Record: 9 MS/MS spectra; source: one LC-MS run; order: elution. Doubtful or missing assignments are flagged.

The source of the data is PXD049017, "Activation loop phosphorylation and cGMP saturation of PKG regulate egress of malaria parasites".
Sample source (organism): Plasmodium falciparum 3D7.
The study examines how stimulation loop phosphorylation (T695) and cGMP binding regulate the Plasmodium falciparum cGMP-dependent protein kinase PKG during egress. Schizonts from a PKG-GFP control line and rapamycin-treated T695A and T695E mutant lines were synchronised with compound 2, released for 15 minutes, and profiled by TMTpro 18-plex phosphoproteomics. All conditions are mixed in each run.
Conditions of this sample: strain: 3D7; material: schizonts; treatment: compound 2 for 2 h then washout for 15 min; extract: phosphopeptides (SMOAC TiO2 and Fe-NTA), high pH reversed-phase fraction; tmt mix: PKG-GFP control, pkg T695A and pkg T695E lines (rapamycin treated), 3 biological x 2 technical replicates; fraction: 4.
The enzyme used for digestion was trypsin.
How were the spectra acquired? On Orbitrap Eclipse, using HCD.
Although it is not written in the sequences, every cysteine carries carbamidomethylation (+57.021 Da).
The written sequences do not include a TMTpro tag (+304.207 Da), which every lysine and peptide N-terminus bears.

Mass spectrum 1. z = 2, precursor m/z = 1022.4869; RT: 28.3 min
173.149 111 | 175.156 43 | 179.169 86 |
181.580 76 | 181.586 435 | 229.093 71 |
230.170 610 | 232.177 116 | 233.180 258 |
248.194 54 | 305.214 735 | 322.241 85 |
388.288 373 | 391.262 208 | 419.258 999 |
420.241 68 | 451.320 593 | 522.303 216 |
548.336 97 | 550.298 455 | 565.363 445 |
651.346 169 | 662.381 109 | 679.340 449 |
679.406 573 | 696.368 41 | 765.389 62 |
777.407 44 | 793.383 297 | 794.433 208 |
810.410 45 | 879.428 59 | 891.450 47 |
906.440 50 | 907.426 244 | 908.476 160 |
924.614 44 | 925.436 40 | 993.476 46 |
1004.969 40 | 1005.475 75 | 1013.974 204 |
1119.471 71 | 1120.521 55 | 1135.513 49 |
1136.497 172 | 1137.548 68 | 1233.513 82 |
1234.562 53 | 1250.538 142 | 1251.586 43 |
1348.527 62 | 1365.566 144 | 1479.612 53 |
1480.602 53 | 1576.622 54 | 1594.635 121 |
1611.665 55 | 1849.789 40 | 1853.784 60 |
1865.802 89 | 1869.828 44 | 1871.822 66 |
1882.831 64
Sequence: NMENNNN[Deamidated]NDNNK
Confidence: fairly confident, 90%
Alternatives: NMENNN[Deamidated]NNDNNK - doubtful, 5%
Assignments under the best match:
internal NN	229.093
whole tag	305.214
a1	391.262
b1	419.258
y1	451.320
a2	522.303
y2-NH3	548.336
b2	550.298
y2	565.363
a3	651.346
y3-NH3	662.381
b3	679.340
y3	679.406
a4	765.389
y4-NH3	777.407
b4	793.383
y4	794.433
a5	879.428
y5-NH3	891.450
b5	907.426
y5	908.476
precursor-NH3 2+	1013.974
b7-NH3	1119.471
y7-NH3	1120.521
b7	1136.497
y7	1137.548
b8-NH3	1233.513
y8-NH3	1234.562
b8	1250.538
y8	1251.586
b9	1365.566
b10	1479.612
b11-NH3	1576.622

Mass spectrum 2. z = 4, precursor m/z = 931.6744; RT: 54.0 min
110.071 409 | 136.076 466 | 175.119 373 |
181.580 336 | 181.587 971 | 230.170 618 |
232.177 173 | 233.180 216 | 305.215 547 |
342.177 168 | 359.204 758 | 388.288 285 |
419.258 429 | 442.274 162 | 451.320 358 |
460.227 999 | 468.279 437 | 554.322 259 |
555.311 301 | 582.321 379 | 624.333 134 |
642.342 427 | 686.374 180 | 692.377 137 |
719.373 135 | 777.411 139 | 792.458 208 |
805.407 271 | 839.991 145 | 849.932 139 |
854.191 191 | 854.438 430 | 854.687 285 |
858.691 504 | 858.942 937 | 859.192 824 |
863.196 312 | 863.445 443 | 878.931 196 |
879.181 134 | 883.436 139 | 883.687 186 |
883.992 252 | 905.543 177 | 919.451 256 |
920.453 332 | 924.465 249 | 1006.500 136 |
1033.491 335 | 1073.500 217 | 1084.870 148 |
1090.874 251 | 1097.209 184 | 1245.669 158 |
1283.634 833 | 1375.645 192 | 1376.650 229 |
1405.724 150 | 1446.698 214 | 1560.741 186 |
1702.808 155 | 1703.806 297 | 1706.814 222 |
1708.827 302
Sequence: YSSYNNLNDGHS[Phospho]DKS[Phospho]SS[Phospho]NNKPSR
Confidence: doubtful, 25%
Alternatives: YSSYNNLNDGHS[Phospho]DKS[Phospho]S[Phospho]SNNKPSR - doubtful, 25%; YSSYNNLNDGHS[Phospho]DKSS[Phospho]S[Phospho]NNKPSR - doubtful, 20%; YSSYNNLNDGHSDKS[Phospho]S[Phospho]S[Phospho]NNKPSR - doubtful, 15%
Assignments under the best match:
imm H	110.071
imm Y	136.076
y1	175.119
whole tag	305.215
y3-NH3	342.177
y3	359.204
b1	468.279
b2	555.311
b3-H2O	624.333
b3	642.342
a4	777.411
b4	805.407
y5	905.543
b5	919.451
b6	1033.491
b9	1375.645
b9 isotope	1376.650

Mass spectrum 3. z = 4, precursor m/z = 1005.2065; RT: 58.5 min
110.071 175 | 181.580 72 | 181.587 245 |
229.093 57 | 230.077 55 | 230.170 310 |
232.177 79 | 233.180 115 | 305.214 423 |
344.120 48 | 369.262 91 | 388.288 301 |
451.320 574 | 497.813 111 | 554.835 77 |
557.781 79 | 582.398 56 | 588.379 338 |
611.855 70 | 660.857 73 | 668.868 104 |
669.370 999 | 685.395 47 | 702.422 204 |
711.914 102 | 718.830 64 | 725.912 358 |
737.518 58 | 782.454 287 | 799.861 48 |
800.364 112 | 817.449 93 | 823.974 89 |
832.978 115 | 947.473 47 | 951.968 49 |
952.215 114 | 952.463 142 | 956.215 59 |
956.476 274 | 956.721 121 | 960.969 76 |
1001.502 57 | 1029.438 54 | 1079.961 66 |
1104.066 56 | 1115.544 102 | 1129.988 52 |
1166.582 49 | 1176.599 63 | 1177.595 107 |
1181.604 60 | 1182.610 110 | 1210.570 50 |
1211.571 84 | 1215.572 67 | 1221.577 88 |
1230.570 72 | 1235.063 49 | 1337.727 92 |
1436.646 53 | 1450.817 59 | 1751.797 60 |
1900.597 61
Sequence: KQENNDILTTNNNDY[Phospho]SHDNS[Phospho]N[Deamidated]DNHK
Confidence: leaning, 80%
Alternatives: KQENNDILTTNNNDY[Phospho]SHDN[Deamidated]S[Phospho]NDNHK - doubtful, 5%
Assignments under the best match:
imm H	110.071
internal NN	229.093
internal ND	230.077
whole tag	305.214
internal NND	344.120
b1 2+	369.262
y1	451.320
b3 2+	497.813
b4 2+	554.835
y2	588.379
b5 2+	611.855
b6-NH3 2+	660.857
b6 2+	669.370
y3-NH3	685.395
y3	702.422
b7 2+	725.912
b1	737.518
b8 2+	782.454
y4	817.449
b9-H2O 2+	823.974
b9 2+	832.978
y6-H3PO4	1001.502
y7-H3PO4	1115.544
y8-H3PO4	1230.570
b6	1337.727
b7	1450.817

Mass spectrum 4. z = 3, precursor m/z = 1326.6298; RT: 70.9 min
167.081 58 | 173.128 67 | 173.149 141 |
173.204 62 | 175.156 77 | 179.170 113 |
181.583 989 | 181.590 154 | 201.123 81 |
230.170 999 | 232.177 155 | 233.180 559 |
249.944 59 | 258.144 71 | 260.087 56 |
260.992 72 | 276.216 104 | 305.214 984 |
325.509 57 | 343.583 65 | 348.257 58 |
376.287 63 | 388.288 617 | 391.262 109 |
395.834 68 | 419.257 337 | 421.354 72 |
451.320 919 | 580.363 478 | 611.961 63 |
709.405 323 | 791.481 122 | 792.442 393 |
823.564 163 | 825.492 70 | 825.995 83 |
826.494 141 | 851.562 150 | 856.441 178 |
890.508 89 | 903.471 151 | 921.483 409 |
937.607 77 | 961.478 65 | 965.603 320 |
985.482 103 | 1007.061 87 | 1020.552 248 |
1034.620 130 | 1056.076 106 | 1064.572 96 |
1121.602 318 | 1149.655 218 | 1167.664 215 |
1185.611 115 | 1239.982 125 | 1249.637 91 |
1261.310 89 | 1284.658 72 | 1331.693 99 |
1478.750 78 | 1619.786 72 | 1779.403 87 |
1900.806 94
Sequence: NKNS[Phospho]DKS[Phospho]ETNDEEEVTVEM[Oxidation]EEK picked at isotope +1
Confidence: tentative, 40%
Alternatives: NKNS[Phospho]DKSET[Phospho]NDEEEVTVEM[Oxidation]EEK picked at isotope +1 - doubtful, 20%; NKNS[Phospho]DKSETNDEEEVT[Phospho]VEM[Oxidation]EEK picked at isotope +1 - doubtful, 15%; NKNSDKS[Phospho]ET[Phospho]NDEEEVTVEM[Oxidation]EEK picked at isotope +1 - doubtful, 10%
Assignments under the best match:
whole tag	305.214
a1	391.262
b1	419.257
y1	451.320
y2	580.363
y3	709.405
b6-H3PO4 2+	791.481
y4-CH4SO	792.442
a2	823.564
b2	851.562
y4	856.441
y5-CH4SO	921.483
a3	937.607
b3	965.603
y5	985.482
y6-CH4SO	1020.552
b4-H3PO4	1034.620
y7-CH4SO	1121.602
b5-H3PO4	1149.655
y7	1185.611
y8	1284.658
y10-CH4SO	1478.750

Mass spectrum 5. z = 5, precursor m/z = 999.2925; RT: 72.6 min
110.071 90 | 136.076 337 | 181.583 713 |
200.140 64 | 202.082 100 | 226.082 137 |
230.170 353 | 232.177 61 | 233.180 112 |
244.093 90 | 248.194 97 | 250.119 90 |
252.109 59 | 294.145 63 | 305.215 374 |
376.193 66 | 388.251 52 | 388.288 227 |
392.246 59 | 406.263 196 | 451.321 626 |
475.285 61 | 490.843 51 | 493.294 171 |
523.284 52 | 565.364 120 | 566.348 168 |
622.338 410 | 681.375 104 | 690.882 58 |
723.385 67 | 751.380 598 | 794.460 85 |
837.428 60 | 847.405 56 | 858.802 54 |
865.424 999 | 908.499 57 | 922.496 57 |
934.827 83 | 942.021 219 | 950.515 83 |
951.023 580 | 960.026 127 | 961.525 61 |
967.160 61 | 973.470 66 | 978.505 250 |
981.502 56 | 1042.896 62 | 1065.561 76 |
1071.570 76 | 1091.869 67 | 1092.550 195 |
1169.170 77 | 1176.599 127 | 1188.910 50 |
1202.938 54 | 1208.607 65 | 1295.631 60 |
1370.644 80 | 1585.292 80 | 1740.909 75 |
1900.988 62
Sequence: TSEENINYNS[Phospho]NNSNENSVQDKKSVEEHNIDDK picked at isotope +1
Confidence: doubtful, 25%
Alternatives: TSEENINYNSNNS[Phospho]NENSVQDKKSVEEHNIDDK picked at isotope +1 - doubtful, 20%; TSEENINYNSNNSNENS[Phospho]VQDKKSVEEHNIDDK picked at isotope +1 - doubtful, 20%; TSEENINY[Phospho]NSNNSNENSVQDKKSVEEHNIDDK picked at isotope +1 - doubtful, 15%
Assignments under the best match:
imm H	110.071
imm Y	136.076
internal NS	202.082
internal EN-H2O	226.082
internal EN	244.093
internal HN	252.109
whole tag	305.215
b1	406.263
y1	451.321
b2-H2O	475.285
b2	493.294
y6 2+	523.284
y2	566.348
b3	622.338
y3	681.375
a4	723.385
b4	751.380
y4	794.460
a5	837.428
b5-H2O	847.405
b5	865.424
y5	908.499
a6	950.515
y11 2+	961.525
b6	978.505
b7	1092.550
y12-NH3 2+	1169.170

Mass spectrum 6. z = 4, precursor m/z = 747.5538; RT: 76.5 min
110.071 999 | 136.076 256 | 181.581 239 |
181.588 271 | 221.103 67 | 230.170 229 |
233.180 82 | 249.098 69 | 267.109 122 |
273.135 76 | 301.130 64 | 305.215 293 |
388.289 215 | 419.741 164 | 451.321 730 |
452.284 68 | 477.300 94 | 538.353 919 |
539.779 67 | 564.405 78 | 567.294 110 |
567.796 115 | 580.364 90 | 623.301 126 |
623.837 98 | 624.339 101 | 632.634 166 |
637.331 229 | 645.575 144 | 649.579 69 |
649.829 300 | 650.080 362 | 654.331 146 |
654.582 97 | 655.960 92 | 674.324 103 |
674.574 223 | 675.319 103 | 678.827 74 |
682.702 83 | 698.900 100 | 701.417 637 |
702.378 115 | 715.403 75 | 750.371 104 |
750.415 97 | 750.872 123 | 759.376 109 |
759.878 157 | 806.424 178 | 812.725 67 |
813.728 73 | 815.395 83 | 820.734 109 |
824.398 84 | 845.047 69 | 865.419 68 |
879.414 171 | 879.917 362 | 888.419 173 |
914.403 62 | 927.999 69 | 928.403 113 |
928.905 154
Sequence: FSYHS[Phospho]RS[Phospho]IS[Phospho]S[Phospho]DEEHYSK
Confidence: doubtful, 30%
Alternatives: n/a
Assignments:
imm H	110.071
imm Y	136.076
whole tag	305.215
y4 2+	419.741
y1	451.321
b1	452.284
y2	538.353
y6-H2O 2+	539.779
y3	701.417
b3	702.378

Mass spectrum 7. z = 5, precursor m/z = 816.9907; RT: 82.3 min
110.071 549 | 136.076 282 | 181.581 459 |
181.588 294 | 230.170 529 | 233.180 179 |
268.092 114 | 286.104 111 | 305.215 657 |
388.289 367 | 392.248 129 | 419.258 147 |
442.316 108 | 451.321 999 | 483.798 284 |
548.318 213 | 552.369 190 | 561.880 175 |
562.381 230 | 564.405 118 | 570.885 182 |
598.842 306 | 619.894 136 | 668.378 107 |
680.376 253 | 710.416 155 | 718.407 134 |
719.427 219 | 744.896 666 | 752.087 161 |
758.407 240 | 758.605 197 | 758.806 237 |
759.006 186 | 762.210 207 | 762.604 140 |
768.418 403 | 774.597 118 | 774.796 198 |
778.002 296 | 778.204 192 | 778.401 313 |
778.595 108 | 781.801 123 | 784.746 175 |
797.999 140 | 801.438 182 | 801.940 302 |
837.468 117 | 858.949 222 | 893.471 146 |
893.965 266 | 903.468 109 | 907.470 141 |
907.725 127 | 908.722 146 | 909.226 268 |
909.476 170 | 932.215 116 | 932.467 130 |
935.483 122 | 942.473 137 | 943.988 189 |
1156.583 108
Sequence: NKDETYEIDS[Phospho]TVENDS[Phospho]HDGS[Phospho]LKK
Confidence: leaning, 70%
Alternatives: NKDETYEIDST[Phospho]VENDS[Phospho]HDGS[Phospho]LKK - doubtful, 20%
Assignments under the best match:
imm H	110.071
imm Y	136.076
whole tag	305.215
b1	419.258
y2 2+	442.316
y1	451.321
b3 2+	483.798
b4 2+	548.318
y5-H3PO4 2+	561.880
y5-H3PO4 2+ isotope	562.381
b5 2+	598.842
y6 2+	668.378
b6 2+	680.376
b7 2+	744.896
b8 2+	801.438
b8 2+ isotope	801.940
b9 2+	858.949
b10-H3PO4 2+	893.471
b10-H3PO4 2+ isotope	893.965
b11-H3PO4 2+	943.988

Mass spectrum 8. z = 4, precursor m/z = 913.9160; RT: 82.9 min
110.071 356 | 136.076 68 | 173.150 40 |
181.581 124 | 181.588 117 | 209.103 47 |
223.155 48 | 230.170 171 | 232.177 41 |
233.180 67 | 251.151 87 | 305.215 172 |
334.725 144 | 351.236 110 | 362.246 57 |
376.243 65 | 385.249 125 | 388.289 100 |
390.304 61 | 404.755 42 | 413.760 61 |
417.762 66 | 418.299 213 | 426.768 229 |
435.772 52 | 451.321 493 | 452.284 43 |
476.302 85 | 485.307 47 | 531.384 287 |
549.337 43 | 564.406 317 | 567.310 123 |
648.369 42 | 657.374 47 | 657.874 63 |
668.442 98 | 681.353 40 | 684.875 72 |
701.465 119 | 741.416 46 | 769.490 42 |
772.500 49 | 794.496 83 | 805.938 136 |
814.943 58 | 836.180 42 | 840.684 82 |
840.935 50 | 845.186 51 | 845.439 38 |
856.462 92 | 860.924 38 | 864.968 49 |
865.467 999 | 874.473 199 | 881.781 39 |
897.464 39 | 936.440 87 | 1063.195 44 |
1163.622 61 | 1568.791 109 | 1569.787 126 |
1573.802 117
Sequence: ILHTTVQTDYS[Phospho]S[Phospho]NRS[Phospho]NCETEAHLK
Confidence: doubtful, 10%
Alternatives: ILHTTVQTDY[Phospho]SS[Phospho]NRS[Phospho]NCETEAHLK - doubtful, 10%; ILHTTVQTDY[Phospho]S[Phospho]SNRS[Phospho]NCETEAHLK - doubtful, 5%; ILHTTVQTDY[Phospho]S[Phospho]S[Phospho]NRSNCETEAHLK - doubtful, 5%
Assignments under the best match:
imm H	110.071
imm Y	136.076
internal AH	209.103
internal LH-CO	223.155
internal LH	251.151
whole tag	305.215
b3 2+	334.725
y3 2+	351.236
b4-H2O 2+	376.243
b4 2+	385.249
a1	390.304
b1	418.299
b5-H2O 2+	426.768
b5 2+	435.772
y1	451.321
b6-H2O 2+	476.302
b6 2+	485.307
b2	531.384
b7 2+	549.337
y2	564.406
b9-H2O 2+	648.369
b9 2+	657.374
b9 2+ isotope	657.874
b3	668.442
y3	701.465
b4	769.490
y4	772.500

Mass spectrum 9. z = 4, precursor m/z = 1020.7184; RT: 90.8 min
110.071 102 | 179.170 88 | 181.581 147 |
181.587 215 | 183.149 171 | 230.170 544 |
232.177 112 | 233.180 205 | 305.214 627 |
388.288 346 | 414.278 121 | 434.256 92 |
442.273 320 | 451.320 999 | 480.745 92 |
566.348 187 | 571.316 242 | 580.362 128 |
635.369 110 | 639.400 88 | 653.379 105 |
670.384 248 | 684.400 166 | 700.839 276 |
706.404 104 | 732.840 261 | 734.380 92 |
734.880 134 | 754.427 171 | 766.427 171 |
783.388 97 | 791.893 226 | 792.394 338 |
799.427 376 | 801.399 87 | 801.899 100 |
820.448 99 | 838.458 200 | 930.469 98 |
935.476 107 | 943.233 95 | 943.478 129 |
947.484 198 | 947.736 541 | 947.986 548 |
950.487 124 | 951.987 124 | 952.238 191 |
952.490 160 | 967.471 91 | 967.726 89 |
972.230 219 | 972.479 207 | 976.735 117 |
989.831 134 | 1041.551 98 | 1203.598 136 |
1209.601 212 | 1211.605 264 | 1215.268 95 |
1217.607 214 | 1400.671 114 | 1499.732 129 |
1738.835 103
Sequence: HLEDLERSNS[Phospho]DIYS[Phospho]ESQKFDNAS[Phospho]DK
Confidence: doubtful, 20%
Alternatives: HLEDLERSNS[Phospho]DIYSES[Phospho]QKFDNAS[Phospho]DK - doubtful, 15%; HLEDLERS[Phospho]NSDIYS[Phospho]ESQKFDNAS[Phospho]DK - doubtful, 10%; HLEDLERS[Phospho]NSDIYSES[Phospho]QKFDNAS[Phospho]DK - doubtful, 10%
Assignments under the best match:
imm H	110.071
whole tag	305.214
a1	414.278
b1	442.273
y1	451.320
y2	566.348
y3-H3PO4	635.369
b3	684.400
y4-H3PO4	706.404
b10-H3PO4 2+	734.380
b10-H3PO4 2+ isotope	734.880
b11-H3PO4 2+	791.893
b11-H3PO4 2+ isotope	792.394
b4	799.427
y5-H3PO4	820.448
y6-H3PO4	935.476
b6	1041.551